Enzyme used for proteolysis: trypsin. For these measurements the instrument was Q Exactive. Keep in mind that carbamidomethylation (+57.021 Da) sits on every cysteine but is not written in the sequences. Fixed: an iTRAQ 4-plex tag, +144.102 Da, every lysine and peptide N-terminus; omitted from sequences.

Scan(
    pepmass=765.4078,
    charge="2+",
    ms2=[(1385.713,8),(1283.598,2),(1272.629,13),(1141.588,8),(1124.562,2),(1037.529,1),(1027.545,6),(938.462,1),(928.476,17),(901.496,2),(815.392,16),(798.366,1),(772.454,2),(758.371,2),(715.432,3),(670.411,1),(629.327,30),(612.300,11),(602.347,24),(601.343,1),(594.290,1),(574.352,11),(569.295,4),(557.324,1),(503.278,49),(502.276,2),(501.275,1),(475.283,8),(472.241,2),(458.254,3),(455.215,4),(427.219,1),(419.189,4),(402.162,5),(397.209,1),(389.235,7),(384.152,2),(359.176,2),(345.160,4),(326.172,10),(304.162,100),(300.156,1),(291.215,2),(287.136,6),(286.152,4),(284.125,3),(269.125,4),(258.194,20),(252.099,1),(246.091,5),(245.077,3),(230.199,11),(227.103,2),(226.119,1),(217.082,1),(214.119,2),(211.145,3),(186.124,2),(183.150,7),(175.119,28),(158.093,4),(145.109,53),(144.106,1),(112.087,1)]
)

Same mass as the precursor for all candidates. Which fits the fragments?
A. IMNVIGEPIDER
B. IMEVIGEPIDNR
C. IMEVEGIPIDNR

IMNVIGEPIDER, labeled A. Series b and y, matched ions: 17 for A, 5 for B and 5 for C.

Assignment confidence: 99%
Matched peaks: imm. R-NH3 = 112.087, intact tag = 145.109, y1-NH3 = 158.093, y1 = 175.119, int(PI-CO) = 183.150, int(NV-CO) = 186.124, int(PI) = 211.145, int(NV) = 214.119, int(DE-CO) = 217.082, int(EP) = 227.103, a1 = 230.199, int(DE) = 245.077, int(MN) = 246.091, b1 = 258.194, int(GEP) = 284.125, y2-H2O = 286.152, y2-NH3 = 287.136, int(IGE) = 300.156, y2 = 304.162, int(PID) = 326.172, int(MNV) = 345.160, b2 = 389.235, int(IGEP) = 397.209, y3-NH3 = 402.162, y3 = 419.189, int(EPID) = 455.215, a3 = 475.283, b3 = 503.278, a4 = 574.352, b4 = 602.347, y5-NH3 = 612.300, y5 = 629.327, b5 = 715.432, y6 = 758.371, b6 = 772.454, y7-NH3 = 798.366, y7 = 815.392, b7 = 901.496, y8 = 928.476, y9 = 1027.545, y10-NH3 = 1124.562, y10 = 1141.588, y11 = 1272.629